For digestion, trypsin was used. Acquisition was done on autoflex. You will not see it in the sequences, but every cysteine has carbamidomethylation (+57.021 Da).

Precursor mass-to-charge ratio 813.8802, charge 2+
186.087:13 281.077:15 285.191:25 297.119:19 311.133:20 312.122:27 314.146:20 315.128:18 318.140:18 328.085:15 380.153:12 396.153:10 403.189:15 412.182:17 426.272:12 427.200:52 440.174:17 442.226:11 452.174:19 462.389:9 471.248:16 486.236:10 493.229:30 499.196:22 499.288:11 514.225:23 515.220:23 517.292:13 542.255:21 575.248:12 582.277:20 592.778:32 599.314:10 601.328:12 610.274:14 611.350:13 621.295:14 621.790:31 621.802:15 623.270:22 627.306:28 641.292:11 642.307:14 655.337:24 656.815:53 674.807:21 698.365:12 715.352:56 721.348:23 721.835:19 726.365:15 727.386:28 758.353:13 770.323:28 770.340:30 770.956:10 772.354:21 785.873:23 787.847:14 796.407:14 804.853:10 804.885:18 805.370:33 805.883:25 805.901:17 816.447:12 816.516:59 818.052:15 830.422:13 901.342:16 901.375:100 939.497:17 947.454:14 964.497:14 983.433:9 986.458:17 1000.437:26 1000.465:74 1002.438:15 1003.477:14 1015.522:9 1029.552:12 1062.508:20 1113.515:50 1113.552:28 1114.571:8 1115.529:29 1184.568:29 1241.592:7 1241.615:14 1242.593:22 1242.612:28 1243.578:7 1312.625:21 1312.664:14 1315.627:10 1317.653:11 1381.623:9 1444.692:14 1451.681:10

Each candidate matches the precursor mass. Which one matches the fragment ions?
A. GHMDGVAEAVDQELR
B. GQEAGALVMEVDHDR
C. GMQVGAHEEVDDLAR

B
Count of matched b and y ions: 1 for A, 18 for B and 2 for C.

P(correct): 0.99
Ion assignments: [(427.20, "y3"), (641.29, "y5"), (770.34, "y6"), (901.38, "y7"), (1000.47, "y8"), (1113.55, "y9"), (1184.57, "y10"), (1241.59, "y11"), (621.30, "y11++"), (1312.63, "y12"), (656.82, "y12++"), (721.35, "y13++"), (186.09, "b2"), (315.13, "b3"), (514.23, "b6"), (627.31, "b7"), (726.37, "b8"), (986.46, "b10"), (983.43, "y8-NH3"), (297.12, "b3-H2O"), (610.27, "b7-NH3"), (599.31, "a7"), (804.89, "parent-H2O++"), (805.37, "parent-NH3++"), (621.80, "y11++ 13C")]